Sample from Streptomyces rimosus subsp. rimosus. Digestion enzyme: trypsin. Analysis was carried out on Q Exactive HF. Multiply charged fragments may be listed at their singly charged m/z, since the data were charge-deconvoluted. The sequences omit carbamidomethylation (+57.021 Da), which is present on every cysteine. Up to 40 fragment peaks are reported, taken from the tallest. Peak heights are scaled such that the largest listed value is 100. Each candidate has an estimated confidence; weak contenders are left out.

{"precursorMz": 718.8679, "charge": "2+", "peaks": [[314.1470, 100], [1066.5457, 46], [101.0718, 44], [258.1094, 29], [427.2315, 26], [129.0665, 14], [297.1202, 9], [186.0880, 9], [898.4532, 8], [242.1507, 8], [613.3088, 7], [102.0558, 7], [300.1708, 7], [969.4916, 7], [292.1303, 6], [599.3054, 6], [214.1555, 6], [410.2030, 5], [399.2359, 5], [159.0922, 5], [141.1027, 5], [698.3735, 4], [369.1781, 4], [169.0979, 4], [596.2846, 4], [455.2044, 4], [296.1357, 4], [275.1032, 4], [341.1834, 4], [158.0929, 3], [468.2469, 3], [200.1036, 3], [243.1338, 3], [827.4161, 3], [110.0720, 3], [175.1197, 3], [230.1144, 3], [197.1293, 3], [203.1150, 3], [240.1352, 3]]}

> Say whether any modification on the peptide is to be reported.
None.

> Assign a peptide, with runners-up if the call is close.
AGELPAAEVSYTTK
Estimated probability: 99%
Other candidates: none close

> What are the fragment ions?
101.0718 a2; 102.0558 imm E; 129.0665 b2; 230.1144 a3; 240.1352 int. PAA; 258.1094 b3; 369.1781 int. PAAE; 468.2469 b5; 599.3054 y5; 698.3735 y6; 827.4161 y7; 898.4532 y8; 969.4916 y9; 1066.5457 y10

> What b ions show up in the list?
b2, b3 and b5.

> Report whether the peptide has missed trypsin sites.
It has none.